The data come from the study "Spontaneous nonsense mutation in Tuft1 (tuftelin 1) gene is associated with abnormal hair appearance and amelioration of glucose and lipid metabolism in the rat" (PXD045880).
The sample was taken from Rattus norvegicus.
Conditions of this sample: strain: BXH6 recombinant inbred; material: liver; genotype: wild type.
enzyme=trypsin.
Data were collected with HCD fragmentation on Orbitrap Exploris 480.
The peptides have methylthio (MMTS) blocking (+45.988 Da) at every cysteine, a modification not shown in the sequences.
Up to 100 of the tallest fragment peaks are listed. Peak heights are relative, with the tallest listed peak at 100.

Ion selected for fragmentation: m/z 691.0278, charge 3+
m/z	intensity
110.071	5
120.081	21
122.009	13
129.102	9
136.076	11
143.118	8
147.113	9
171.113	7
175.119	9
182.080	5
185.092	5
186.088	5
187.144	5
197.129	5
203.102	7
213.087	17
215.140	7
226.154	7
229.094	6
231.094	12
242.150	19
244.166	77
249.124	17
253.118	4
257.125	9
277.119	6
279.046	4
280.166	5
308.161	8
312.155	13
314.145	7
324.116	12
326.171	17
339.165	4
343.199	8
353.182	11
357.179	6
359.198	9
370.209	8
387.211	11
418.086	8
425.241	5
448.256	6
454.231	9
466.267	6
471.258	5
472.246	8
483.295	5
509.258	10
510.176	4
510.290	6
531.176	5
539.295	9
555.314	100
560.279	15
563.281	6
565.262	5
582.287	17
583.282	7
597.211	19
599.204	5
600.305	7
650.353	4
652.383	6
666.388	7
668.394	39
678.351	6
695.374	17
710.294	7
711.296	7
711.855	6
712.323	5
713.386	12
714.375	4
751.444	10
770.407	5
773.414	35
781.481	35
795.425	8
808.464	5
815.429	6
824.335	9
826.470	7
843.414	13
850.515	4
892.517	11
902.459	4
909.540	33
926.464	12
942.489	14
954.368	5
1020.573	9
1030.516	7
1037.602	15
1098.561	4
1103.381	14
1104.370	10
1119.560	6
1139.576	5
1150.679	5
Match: AVGMHSFLVVGAEPLDSSVR (confidence 0.90)
Formula: C91H147N25O28S
Calculated monoisotopic mass: 2070.0568 Da
Share of listed intensity explained: 14%
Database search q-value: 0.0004
Source protein: Haloacid dehalogenase-like hydrolase domain-containing protein 3 (Hdhd3, A6J7V3)
Location: 203-222
Fragment ions:
H immonium 110.071
F immonium 120.081
a2 143.118
b2 171.113
y1 175.119
y7^2 387.211
y4 448.256
y5 563.281
b6-H2O 565.262
b7-H2O 712.323
y7 773.414
b8 843.414
y8 902.459
b9 942.489
y10 1030.516
b11 1098.561
Another precursor seems to contribute: ETLQQLLPVDPK, charge 2, m/z 690.89; its peaks: y1 147.113, y2 244.166, y5 555.314, y6 668.394, b6 713.386, y7 781.481, b7 826.470, y8 909.540, y9 1037.602, y10 1150.679